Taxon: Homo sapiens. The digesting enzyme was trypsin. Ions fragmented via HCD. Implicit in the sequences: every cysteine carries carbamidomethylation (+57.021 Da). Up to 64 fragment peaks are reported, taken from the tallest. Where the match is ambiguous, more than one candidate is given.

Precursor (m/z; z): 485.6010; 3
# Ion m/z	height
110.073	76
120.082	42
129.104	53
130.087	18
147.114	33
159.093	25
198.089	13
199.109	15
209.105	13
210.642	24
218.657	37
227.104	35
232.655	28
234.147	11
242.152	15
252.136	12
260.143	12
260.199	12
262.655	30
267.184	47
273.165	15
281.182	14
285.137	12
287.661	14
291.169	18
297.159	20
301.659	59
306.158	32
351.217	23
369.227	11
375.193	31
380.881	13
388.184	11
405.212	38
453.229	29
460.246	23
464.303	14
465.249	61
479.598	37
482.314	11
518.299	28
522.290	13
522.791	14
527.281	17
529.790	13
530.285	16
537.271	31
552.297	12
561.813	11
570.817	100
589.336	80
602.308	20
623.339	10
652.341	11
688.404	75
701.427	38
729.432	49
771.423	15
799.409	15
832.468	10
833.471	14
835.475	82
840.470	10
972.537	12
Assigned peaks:
m/z 147.114: y1
m/z 234.147: y2
m/z 291.169: y3
m/z 405.212: y4
m/z 518.299: y5
m/z 589.336: y6
m/z 688.404: y7
m/z 835.475: y8
m/z 972.537: y9
m/z 522.290: y10 2+
m/z 570.817: y11 2+
m/z 380.881: y11 3+
m/z 129.104: y1-H2O
m/z 130.087: y1-NH3
m/z 388.184: y4-NH3
m/z 561.813: y11-H2O 2+
m/z 198.089: b2-H2O
m/z 297.159: b3-H2O
m/z 465.249: b5-H2O
m/z 602.308: b6-H2O
m/z 301.659: b6-H2O 2+
m/z 375.193: b7-H2O 2+
m/z 460.246: b9-H2O 2+
m/z 479.598: precursor-H2O 3+
m/z 209.105: internal AH
m/z 285.137: internal HF
m/z 306.158: internal PAH
m/z 453.229: internal PAHF
m/z 552.297: internal PAHFV
m/z 623.339: internal PAHFVA
m/z 110.073: imm(H)
m/z 120.082: imm(F)
m/z 522.791: y10 2+ 13C
Ranked matches:
  QSVPAHFVALNGSK (prob. 99%)
Chemical formula: C65H103N19O19 | Theoretical neutral mass: 1453.7678 Da | Precursor mass error: +9.2 ppm | Intensity explained: 63% | From protein: Complement C2 (C2, P06681) | Position in protein: 611-624 | Species: Homo sapiens | Measured neutral mass: 1453.781 Da